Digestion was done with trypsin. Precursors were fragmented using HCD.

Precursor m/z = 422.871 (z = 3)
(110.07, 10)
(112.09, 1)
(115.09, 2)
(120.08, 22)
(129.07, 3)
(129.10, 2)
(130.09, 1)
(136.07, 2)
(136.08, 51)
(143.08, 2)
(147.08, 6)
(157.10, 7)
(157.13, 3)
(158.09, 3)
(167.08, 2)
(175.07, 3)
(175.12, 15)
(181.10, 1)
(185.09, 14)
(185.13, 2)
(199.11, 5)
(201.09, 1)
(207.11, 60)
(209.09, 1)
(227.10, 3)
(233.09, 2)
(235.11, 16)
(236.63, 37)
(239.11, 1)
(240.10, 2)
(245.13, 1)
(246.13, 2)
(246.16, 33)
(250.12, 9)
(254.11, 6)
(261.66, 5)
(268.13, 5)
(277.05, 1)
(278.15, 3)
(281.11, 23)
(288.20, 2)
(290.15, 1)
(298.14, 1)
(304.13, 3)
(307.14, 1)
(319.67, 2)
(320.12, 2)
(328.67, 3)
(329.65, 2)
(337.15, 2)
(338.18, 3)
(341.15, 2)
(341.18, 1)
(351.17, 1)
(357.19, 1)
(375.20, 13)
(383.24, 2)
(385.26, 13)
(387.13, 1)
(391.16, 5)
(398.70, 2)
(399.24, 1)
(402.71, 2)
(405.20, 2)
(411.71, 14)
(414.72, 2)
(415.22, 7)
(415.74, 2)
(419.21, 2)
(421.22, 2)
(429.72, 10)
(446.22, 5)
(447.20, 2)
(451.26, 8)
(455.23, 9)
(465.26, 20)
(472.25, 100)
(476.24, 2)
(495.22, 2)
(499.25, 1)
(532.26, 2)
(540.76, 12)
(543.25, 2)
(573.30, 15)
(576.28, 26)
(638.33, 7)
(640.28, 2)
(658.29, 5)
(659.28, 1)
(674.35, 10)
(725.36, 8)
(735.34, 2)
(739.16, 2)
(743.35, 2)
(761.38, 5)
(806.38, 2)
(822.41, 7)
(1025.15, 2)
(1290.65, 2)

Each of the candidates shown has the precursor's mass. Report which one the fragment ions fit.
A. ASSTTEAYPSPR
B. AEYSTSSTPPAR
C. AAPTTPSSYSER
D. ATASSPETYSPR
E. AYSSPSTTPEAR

E (AYSSPSTTPEAR).

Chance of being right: 0.99
Assignments: 472.25: y4, 207.11: a2, 136.08: imm(Y), 236.63: y4 2+, 246.16: y2, 235.11: b2, 573.30: y5, 175.12: y1, 185.09: internal SP, 375.20: y3, 674.35: y6, 429.72: y8 2+, 455.23: y4-NH3, 157.10: internal SP-CO, 147.08: internal SS-CO, 761.38: y7, 391.16: b4-H2O, 199.11: internal TP, 227.10: internal PE, 175.07: internal SS, 328.67: y6-H2O 2+, 278.15: y5-H2O 2+, 158.09: y1-NH3, 304.13: b3-H2O, 167.08: internal SP-H2O, 298.14: internal PEA, 357.19: y3-H2O, 201.09: internal EA, 181.10: internal TP-H2O, 112.09: imm(R-NH3)